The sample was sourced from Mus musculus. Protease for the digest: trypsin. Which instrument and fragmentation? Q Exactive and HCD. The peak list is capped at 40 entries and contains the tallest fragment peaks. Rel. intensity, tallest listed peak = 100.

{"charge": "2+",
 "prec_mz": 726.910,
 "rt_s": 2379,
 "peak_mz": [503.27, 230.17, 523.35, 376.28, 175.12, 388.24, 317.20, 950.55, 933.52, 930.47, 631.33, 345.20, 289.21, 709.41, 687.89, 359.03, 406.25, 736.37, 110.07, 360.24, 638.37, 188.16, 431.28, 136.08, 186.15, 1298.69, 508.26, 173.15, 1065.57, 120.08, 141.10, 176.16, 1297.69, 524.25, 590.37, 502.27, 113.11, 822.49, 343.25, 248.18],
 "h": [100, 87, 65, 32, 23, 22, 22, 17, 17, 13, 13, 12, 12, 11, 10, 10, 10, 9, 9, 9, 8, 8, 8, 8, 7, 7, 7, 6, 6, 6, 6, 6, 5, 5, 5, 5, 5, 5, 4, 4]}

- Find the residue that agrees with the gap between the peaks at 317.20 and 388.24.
  The gap is 71.04, which matches alanine (A), residue mass 71.04.

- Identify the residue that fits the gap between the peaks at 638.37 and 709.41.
  With a residue mass of 71.04, alanine (A) matches the gap of 71.04.

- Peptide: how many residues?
  Residue count: 9.

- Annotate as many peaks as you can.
  120.08 (imm F) | 230.17 (intact tag) | 289.21 (a1) | 317.20 (b1) | 360.24 (a2) | 376.28 (y1) | 388.24 (b2) | 503.27 (b3) | 523.35 (y2) | 631.33 (b4) | 638.37 (y3) | 709.41 (y4) | 822.49 (y5) | 930.47 (b7) | 933.52 (y6-NH3) | 950.55 (y6) | 1065.57 (y7)

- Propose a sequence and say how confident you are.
    [TMT6plex]-SADQIADFK[TMT6plex] (confidence 99%)

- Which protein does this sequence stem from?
  Isoform MLC3 of Myosin light chain 1/3, skeletal muscle isoform (Myl1, P05977-2), residues 4 to 12 (not unique: other genes encoding it, 2).

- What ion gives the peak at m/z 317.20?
  The peak at m/z 317.20 is assigned to b1, which represents the first residue (S), charge 1+.

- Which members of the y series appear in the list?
  y1, y2, y3, y4, y5, y6 and y7.

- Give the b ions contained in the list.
  b1, b2, b3, b4 and b7.